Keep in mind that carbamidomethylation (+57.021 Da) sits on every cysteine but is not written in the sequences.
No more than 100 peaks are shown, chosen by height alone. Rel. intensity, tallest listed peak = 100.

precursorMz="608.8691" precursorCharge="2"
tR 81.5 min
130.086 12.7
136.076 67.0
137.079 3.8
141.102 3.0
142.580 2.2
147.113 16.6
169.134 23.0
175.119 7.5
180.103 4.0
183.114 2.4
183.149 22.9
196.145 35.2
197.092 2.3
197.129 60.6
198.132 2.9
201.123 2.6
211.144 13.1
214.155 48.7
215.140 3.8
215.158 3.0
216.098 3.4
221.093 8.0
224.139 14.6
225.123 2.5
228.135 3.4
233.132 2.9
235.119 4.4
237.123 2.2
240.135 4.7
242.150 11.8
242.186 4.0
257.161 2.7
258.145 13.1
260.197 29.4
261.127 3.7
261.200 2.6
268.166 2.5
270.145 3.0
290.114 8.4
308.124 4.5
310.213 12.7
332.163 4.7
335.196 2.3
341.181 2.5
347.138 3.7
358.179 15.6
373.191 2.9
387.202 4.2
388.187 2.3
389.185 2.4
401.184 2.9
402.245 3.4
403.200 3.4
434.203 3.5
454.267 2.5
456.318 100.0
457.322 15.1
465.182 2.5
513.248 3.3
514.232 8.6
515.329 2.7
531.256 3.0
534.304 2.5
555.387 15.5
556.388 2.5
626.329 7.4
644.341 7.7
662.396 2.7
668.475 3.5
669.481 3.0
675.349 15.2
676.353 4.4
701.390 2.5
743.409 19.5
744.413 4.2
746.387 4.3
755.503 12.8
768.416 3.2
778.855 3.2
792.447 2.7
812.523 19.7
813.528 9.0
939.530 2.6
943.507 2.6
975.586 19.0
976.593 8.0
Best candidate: QIYGSIVPVLK
Confidence: 99%
Runners-up: none close
Elemental formula: C58H97N13O15
Mass error: +0.8 ppm
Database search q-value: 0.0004
Neutral mass: 1215.724 Da
Order not fixed by the main ion series: Q1-I2, P8-V9
Ion assignments: y4 (456.318), imm. Y (136.076), int(VP) (197.129), a2 (214.155), y2 (260.197), int(VP-CO) (169.134), y8 (812.523), b7-H2O (743.409), y9 (975.586), y1 (147.113), y5 (555.387), y4 iso1 (457.322), b2-H2O (224.139), int(GSI) (258.145), y7 (755.503), y1-NH3 (130.086), int(IVP) (310.213), b2 (242.150), y8 iso1 (813.528), int(YGS-H2O) (290.114), y9 iso1 (976.593), int(YG) (221.093), b6-H2O (644.341), int(GSI-H2O) (240.135), int(YGS) (308.124), b7-H2O iso1 (744.413), b3-H2O (387.202), y2-H2O (242.186), imm. Y iso1 (137.079), y6 (668.475), b5-H2O (531.256), a2 iso1 (215.158), y6 iso1 (669.481), int(VP) iso1 (198.132), y2 iso1 (261.200), int(SI) (201.123), b9-H2O (939.530), b2-NH3 (225.123), y5 iso1 (556.388), int(SI-H2O) (183.114), b3-NH3 (388.187)

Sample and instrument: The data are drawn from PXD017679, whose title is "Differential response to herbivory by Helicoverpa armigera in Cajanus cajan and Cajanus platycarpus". The sample originates from Cajanus cajan. Experimental condition: material: leaf. The proteins underwent trypsin digestion. The instrument was Q Exactive HF.